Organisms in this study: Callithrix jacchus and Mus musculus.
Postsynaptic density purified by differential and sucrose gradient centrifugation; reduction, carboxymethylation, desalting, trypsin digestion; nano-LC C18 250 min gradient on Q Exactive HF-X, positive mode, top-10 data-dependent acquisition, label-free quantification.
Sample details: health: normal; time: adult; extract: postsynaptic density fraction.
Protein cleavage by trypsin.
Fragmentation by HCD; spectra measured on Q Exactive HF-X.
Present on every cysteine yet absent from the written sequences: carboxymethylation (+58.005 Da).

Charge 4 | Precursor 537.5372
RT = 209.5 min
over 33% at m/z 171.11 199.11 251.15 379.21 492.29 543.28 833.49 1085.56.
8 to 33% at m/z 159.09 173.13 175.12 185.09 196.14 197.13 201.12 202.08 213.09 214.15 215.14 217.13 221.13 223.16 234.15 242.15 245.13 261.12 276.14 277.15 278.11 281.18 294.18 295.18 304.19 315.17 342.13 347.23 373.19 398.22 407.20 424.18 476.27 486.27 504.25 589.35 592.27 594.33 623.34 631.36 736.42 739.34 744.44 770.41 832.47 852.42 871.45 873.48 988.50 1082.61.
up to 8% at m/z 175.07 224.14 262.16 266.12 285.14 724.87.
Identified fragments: 171.11 = PT-CO internal; 173.13 = LS-CO internal; 185.09 = PD-CO internal; 199.11 = PT internal; 201.12 = LS internal; 213.09 = PD internal; 214.15 = QL-CO internal; 217.13 = PF-CO internal; 223.16 = a(2); 234.15 = y(2); 242.15 = QL internal; 245.13 = PF internal; 251.15 = b(2); 266.12 = HQ internal; 276.14 = FQ internal; 285.14 = HF internal; 295.18 = b(5)^2+; 342.13 = PDE internal; 347.23 = y(3); 373.19 = PFQ internal; 379.21 = b(3); 398.22 = LHF internal; 486.27 = QLPF internal; 492.29 = b(4); 543.28 = y(9)^2+; 589.35 = b(5); 631.36 = y(5); 736.42 = b(6); 739.34 = PDELHF internal; 744.44 = y(6); 873.48 = y(7); 988.50 = y(8); 1085.56 = y(9)
Assignment: LHQLPFQPTPDELHFLSK (0.99)
PTMs: none
From protein: non-specific serine/threonine protein kinase (MAST3, F6ZVI2)